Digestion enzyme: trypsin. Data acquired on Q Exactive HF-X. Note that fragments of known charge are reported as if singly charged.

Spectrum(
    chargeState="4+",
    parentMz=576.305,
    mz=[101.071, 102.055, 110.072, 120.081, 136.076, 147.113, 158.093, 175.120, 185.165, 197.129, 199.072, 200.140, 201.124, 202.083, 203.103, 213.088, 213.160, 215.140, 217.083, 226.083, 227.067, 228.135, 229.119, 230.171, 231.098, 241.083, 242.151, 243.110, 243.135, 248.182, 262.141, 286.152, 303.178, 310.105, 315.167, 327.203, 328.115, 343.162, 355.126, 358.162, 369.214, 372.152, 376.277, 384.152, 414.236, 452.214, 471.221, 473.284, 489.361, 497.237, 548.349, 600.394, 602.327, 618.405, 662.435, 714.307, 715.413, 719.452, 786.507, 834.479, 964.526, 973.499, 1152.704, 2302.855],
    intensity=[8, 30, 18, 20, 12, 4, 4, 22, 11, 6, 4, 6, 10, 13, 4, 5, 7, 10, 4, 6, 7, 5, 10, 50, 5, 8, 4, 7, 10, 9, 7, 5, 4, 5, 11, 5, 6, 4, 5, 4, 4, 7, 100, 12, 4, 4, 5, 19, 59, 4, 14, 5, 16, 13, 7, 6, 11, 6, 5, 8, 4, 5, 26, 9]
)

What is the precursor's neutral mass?
2301.191 Da, i.e. (m/z − 1.00728) × 4.

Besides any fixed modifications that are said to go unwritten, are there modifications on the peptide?
Yes. Mods: a TMT 6/10/11-plex tag on K18.

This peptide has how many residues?
18 residues in total.

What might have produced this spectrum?
1. VENQENVSNLVIEDTELK(tmt) [high, 99%]

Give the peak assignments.
376.277 [y1 +K(tmt)] | 489.361 [y2 +L] | 618.405 [y3 +E] | 719.452 [y4 +T] | 834.479 [y5 +D] | 229.119 [b2 +VE] | 343.162 [b3 +N] | 471.221 [b4 +Q] | 714.307 [b6 +EN] | 600.394 [y3-H2O] | 201.124 [a2] | 315.167 [a3] | 327.203 [int NLV] | 358.162 [int IED] | 372.152 [int ENQ] | 414.236 [int VSNL] | 101.071 [imm. Q] | 102.055 [imm. E] | 230.171 [cleaved tag]

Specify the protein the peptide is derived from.
Adenylyl cyclase-associated protein 1 (CAP1, Q01518), residues 331 to 348.

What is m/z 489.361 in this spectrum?
The peak at m/z 489.361 is the ion y2, which here means the last 2 residues (LK), charge 1+.